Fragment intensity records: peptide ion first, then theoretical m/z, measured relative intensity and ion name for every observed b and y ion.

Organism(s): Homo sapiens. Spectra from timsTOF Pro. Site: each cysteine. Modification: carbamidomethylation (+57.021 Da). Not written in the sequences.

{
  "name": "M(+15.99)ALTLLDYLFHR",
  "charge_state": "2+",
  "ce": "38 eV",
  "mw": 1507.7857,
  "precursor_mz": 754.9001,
  "ions": [[219.080,21,"b_2"],[312.178,28,"y_2"],[332.164,49,"b_3"],[433.212,23,"b_4"],[459.246,69,"y_3"],[546.296,17,"b_5"],[572.330,25,"y_4"],[659.380,14,"b_6"],[735.394,67,"y_5"],[774.407,6,"b_7"],[850.421,100,"y_6"],[963.505,44,"y_7"],[1076.589,14,"y_8"],[1177.636,56,"y_9"],[1290.720,13,"y_10"],[1361.758,3,"y_11"]]
}

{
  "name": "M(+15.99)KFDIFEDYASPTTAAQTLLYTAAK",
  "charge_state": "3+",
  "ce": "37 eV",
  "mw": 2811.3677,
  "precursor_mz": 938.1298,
  "ions": [[218.150,65,"y_2"],[289.187,32,"y_3"],[390.235,42,"y_4"],[390.237,43,"y_7++"],[423.206,47,"b_3"],[504.790,34,"y_9++"],[521.731,34,"b_8++"],[538.233,9,"b_4"],[540.308,35,"y_10++"],[553.298,54,"y_5"],[603.263,27,"b_9++"],[626.351,39,"y_12++"],[638.781,31,"b_10++"],[651.317,62,"b_5"],[666.382,27,"y_6"],[682.297,37,"b_11++"],[725.401,100,"y_14++"],[730.824,6,"b_12++"],[768.917,19,"y_15++"],[779.466,65,"y_7"],[798.385,29,"b_6"],[804.436,45,"y_16++"],[831.871,26,"b_14++"],[867.390,22,"b_15++"],[880.514,41,"y_8"],[902.909,27,"b_16++"],[927.428,11,"b_7"],[966.938,15,"b_17++"],[1008.002,21,"y_19++"],[1008.572,24,"y_9"],[1017.462,35,"b_18++"],[1042.455,17,"b_8"],[1079.609,18,"y_10"],[1081.536,35,"y_20++"],[1130.546,37,"b_20++"],[1150.647,15,"y_11"],[1205.518,5,"b_9"],[1251.694,30,"y_12"],[1276.555,37,"b_10"],[1352.742,23,"y_13"],[1363.588,31,"b_11"],[1449.795,16,"y_14"],[1536.827,14,"y_15"]]
}

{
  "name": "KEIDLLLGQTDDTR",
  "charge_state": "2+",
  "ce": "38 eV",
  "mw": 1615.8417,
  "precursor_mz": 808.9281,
  "ions": [[276.167,95,"y_2"],[371.229,78,"b_3"],[486.256,100,"b_4"],[599.340,61,"b_5"],[712.424,78,"b_6"],[792.348,58,"y_7"],[825.508,30,"b_7"],[905.432,51,"y_8"],[1018.516,92,"y_9"],[1131.600,13,"y_10"],[1246.627,13,"y_11"]]
}

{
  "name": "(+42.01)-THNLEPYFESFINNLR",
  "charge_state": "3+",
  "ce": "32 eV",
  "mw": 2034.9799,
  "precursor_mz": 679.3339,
  "ions": [[281.124,57,"b_2"],[367.677,56,"b_6++"],[395.167,40,"b_3"],[402.246,61,"y_3"],[432.240,29,"y_7++"],[449.209,46,"b_7++"],[508.251,53,"b_4"],[516.289,43,"y_4"],[570.296,33,"y_9++"],[629.373,82,"y_5"],[637.294,100,"b_5"],[700.354,47,"y_11++"],[704.314,36,"b_11++"],[734.347,44,"b_6"],[776.441,90,"y_6"],[817.878,82,"b_13++"],[863.473,65,"y_7"],[897.410,46,"b_7"],[992.516,38,"y_8"],[1044.479,36,"b_8"],[1139.584,27,"y_9"],[1260.553,25,"b_10"],[1302.648,40,"y_10"],[1407.622,7,"b_11"]]
}

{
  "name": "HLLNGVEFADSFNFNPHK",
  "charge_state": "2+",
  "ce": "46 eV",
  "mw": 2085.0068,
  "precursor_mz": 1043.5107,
  "ions": [[251.150,41,"b_2"],[284.172,34,"y_2"],[364.234,62,"b_3"],[381.224,100,"y_3"],[478.277,52,"b_4"],[495.267,34,"y_4"],[535.299,38,"b_5"],[634.367,41,"b_6"],[642.336,21,"y_5"],[756.379,6,"y_6"],[763.410,54,"b_7"],[903.447,18,"y_7"],[910.478,42,"b_8"],[981.515,18,"b_9"],[990.479,49,"y_8"],[1096.542,22,"b_10"],[1105.506,11,"y_9"],[1176.543,22,"y_10"],[1183.574,23,"b_11"],[1323.612,15,"y_11"],[1452.654,11,"y_12"],[1608.744,13,"y_14"]]
}

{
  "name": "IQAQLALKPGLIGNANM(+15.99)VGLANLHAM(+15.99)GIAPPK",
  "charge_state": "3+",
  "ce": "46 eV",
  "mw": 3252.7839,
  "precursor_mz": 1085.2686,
  "ions": [[242.150,63,"b_2"],[244.166,31,"y_2"],[313.187,43,"b_3"],[341.218,100,"y_3"],[412.255,69,"y_4"],[441.246,18,"b_4"],[469.250,46,"y_9++"],[554.330,61,"b_5"],[582.361,43,"y_6"],[582.813,7,"y_11++"],[618.332,39,"y_12++"],[625.367,43,"b_6"],[703.385,14,"y_14++"],[729.396,31,"y_7"],[738.451,50,"b_7"],[752.919,39,"y_15++"],[800.433,7,"y_8"],[801.970,60,"b_16++"],[826.437,37,"y_16++"],[866.546,17,"b_8"],[875.488,39,"b_17++"],[883.458,21,"y_17++"],[937.492,16,"y_9"],[953.533,21,"b_19++"],[1045.593,32,"b_21++"],[1050.576,7,"y_10"],[1159.157,39,"b_23++"],[1164.619,52,"y_11"],[1194.630,44,"y_24++"],[1227.686,22,"b_24++"],[1246.788,22,"b_12"],[1258.677,29,"y_25++"],[1263.205,43,"b_25++"],[1336.722,15,"b_26++"],[1405.762,21,"y_14"],[1407.280,6,"y_28++"],[1421.775,34,"b_28++"],[1457.294,8,"b_29++"]]
}

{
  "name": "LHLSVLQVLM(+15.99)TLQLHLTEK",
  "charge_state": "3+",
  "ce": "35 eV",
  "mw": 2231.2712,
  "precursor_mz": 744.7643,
  "ions": [[251.150,57,"b_2"],[276.155,35,"y_2"],[364.234,88,"b_3"],[377.203,60,"y_3"],[396.242,63,"b_7++"],[434.748,48,"y_7++"],[445.777,91,"b_8++"],[451.266,94,"b_4"],[490.287,21,"y_4"],[491.290,40,"y_8++"],[502.319,49,"b_9++"],[541.814,64,"y_9++"],[550.335,30,"b_5"],[575.836,26,"b_10++"],[615.332,100,"y_10++"],[626.360,63,"b_11++"],[627.346,41,"y_5"],[663.419,49,"b_6"],[671.874,72,"y_11++"],[721.408,38,"y_12++"],[740.430,31,"y_6"],[785.437,9,"y_13++"],[791.477,40,"b_7"],[803.473,50,"b_14++"],[841.979,92,"y_14++"],[868.489,67,"y_7"],[872.003,40,"b_15++"],[890.546,35,"b_8"],[891.513,49,"y_15++"],[935.029,33,"y_16++"],[981.573,33,"y_8"],[991.571,51,"y_17++"],[1003.630,41,"b_9"],[1082.620,8,"y_9"],[1229.656,19,"y_10"],[1342.740,28,"y_11"]]
}

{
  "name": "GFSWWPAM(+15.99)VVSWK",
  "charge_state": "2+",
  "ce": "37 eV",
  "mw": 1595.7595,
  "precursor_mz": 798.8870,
  "ions": [[292.129,39,"b_3"],[420.224,95,"y_3"],[478.208,74,"b_4"],[519.293,100,"y_4"],[618.361,36,"y_5"],[664.288,82,"b_5"],[832.378,66,"b_7"],[836.433,33,"y_7"],[933.486,77,"y_8"],[1119.566,18,"y_9"],[1305.645,66,"y_10"]]
}